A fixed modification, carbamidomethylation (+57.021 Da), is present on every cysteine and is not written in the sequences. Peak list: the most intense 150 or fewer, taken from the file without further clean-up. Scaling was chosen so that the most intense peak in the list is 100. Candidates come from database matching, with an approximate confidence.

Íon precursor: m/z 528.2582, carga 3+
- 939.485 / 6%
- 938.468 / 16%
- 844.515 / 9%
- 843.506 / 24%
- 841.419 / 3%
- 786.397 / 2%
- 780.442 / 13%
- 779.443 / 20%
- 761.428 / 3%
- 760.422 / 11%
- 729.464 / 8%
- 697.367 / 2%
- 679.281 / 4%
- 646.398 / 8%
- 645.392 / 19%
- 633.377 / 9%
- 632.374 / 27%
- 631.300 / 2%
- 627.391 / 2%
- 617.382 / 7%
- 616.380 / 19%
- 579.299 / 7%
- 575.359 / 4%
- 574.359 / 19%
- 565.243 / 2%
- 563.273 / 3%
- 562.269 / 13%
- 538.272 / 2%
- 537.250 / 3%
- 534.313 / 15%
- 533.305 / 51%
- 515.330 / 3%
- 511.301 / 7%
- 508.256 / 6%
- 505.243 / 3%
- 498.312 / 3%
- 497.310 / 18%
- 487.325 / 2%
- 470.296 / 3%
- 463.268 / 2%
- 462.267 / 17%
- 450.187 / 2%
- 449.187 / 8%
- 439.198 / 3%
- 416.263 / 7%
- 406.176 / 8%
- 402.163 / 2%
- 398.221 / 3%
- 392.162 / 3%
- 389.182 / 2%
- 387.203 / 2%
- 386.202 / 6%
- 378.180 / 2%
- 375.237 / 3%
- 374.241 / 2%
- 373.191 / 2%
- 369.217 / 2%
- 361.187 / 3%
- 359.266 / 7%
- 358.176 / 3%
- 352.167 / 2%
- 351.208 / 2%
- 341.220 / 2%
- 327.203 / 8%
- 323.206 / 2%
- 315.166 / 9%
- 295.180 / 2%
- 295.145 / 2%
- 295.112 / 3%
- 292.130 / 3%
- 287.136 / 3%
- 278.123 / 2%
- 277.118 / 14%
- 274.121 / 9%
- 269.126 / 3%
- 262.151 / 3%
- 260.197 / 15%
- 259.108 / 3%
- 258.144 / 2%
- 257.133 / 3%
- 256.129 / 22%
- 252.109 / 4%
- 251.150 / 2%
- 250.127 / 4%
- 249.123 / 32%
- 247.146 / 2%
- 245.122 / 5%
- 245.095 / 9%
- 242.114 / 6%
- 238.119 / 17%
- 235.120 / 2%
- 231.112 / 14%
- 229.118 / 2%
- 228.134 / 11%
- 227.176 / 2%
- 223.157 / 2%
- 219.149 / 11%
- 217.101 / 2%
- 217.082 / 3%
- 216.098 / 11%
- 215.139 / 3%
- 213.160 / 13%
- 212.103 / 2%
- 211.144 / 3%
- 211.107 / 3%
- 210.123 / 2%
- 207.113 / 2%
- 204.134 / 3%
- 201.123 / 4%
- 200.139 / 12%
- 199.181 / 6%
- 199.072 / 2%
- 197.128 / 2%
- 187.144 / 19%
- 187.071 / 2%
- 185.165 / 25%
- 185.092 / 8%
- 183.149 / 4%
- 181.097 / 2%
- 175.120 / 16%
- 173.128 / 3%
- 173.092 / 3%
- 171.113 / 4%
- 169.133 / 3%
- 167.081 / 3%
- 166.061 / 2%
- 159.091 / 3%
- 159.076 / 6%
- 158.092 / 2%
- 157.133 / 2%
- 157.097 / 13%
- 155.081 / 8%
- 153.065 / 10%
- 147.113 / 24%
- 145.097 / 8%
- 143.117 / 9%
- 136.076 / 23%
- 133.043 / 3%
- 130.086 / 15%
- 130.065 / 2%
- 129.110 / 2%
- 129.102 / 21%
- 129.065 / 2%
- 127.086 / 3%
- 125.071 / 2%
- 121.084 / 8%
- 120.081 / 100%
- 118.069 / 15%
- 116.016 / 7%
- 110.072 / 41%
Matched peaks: y1 +K 147.113; y2 +L 260.197; y3 +V 359.266; y4 +Q 487.325; y5 +S 574.359; y6 +A 645.392; y6++ 323.206; y7 +D 760.422; b2 +LP 211.144; b3 +M[Oxidation] 358.176; b4 +F 505.243; b5 +G 562.269; y1-H2O 129.102; y1-NH3 130.086; y4-NH3 470.296; y6-H2O 627.391; a2 183.149; int ASQ-H2O 269.126; int ASQ 287.136; int SQV 315.166; int QVL 341.220; int ASQV 386.202; int PM[Oxidation]F 392.162; int DASQ 402.163; int PM[Oxidation]FG 449.187; immonium F 120.081; immonium C(cam) 133.043; immonium F isotope 121.084; int ASQV isotope 387.203; int PM[Oxidation]FG isotope 450.187; b5 isotope 563.273; y5 isotope 575.359; y6 isotope 646.398; y7 isotope 761.428
Assignment: LPM[Oxidation]FGCTDASQVLK
ID confidence: 99%
Chemical formula: C68H111N17O22S2; Monoisotopic mass: 1581.7531 Da; Matched intensity: 28%; Residues whose order the peaks leave open: L1-P2, C6-T7
Likely interfering peptide: ATTLPSGFFIHPSGADHNIK/4 at m/z 528.27, with b2 173.092; y3 374.241; y4 511.301; y6 697.367; y8 841.419; y9 938.468

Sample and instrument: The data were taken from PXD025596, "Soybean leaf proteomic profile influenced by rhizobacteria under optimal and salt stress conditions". The sample comes from Glycine max. The sample: material: leaf; setting: growth chamber, vermiculite; time: 28 days after planting. Proteins were subjected to digestion with trypsin. Instrument for these spectra: Q Exactive HF.